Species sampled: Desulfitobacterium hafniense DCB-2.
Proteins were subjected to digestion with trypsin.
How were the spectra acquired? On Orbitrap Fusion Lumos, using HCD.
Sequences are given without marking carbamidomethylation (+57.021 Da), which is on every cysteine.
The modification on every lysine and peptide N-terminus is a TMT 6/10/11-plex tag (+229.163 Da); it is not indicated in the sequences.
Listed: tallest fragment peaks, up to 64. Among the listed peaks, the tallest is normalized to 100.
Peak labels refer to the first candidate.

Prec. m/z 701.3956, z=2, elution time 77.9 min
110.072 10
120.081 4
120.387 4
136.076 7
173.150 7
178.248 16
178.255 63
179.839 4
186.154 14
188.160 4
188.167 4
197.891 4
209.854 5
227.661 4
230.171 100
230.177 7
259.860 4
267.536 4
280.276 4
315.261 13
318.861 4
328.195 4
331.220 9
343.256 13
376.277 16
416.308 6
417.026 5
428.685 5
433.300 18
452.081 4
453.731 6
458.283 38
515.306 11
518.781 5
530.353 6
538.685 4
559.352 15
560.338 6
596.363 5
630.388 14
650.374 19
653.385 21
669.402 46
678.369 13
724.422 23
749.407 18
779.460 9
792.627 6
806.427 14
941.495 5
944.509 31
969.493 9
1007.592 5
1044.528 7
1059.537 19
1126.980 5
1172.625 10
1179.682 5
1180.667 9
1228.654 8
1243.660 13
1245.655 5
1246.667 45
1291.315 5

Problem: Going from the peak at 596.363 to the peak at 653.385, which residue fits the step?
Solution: The gap comes to 57.022. The residue that fits is glycine (G), residue mass 57.021.

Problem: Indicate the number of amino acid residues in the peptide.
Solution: A total of 9 residues.

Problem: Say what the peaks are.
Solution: y1 = 376.277 | y2 = 433.300 | y3 = 596.363 | y4 = 653.385 | y5 = 724.422 | y7 = 944.509 | y8 = 1059.537 | b1 = 343.256 | b2 = 458.283 | b3 = 515.306 | b4 = 678.369 | b5 = 749.407 | b6 = 806.427 | b7 = 969.493 | a1 = 315.261 | a4 = 650.374 | a7 = 941.495 | imm(Y) = 136.076 | intact tag = 230.171

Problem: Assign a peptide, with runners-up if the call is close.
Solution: LDGYAGYGK (confidence 99%)

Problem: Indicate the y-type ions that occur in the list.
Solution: y1, y2, y3, y4, y5, y7 and y8.

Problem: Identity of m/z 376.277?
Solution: The peak at m/z 376.277 is the ion y1, which here means the last residue (K), charge 1+.

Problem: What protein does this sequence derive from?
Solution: Chain A, iron Centre cytochrome c protein (Dhaf_3269, B8G2D7), residues 65 to 73.